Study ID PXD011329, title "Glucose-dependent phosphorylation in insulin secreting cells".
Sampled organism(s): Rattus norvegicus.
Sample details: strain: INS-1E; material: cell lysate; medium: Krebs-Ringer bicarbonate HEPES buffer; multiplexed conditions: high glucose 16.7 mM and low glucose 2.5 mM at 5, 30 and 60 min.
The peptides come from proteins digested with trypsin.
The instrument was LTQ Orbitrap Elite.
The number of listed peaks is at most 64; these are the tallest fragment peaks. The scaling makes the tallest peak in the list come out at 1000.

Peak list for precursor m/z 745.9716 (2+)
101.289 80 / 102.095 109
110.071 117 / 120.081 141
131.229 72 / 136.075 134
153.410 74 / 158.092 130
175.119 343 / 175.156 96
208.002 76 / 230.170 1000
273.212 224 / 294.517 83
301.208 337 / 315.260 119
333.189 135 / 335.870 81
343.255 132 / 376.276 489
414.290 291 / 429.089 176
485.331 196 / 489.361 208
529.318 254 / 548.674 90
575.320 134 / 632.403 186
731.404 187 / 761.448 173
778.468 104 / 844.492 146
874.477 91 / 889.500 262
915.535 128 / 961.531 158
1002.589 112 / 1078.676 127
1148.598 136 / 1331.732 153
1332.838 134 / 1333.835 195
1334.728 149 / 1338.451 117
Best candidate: [TMT6plex]-ALAFEQLLK[TMT6plex], probability 0.98
Modifications: a TMT 6/10/11-plex tag on the N-terminus and a TMT 6/10/11-plex tag on K9
Theoretical neutral mass: 1489.9274 Da
Precursor mass error: +0.8 ppm
Cleavages seen: 8 of 8
Observed mass: 1489.929 Da
Ions assigned:
mz,ion
376.276,y1
489.361,y2
301.208,b1
414.290,b2
485.331,b3
632.403,b4
761.448,b5
889.500,b6
1002.589,b7
273.212,a1
120.081,Imm-F
230.170,whole tag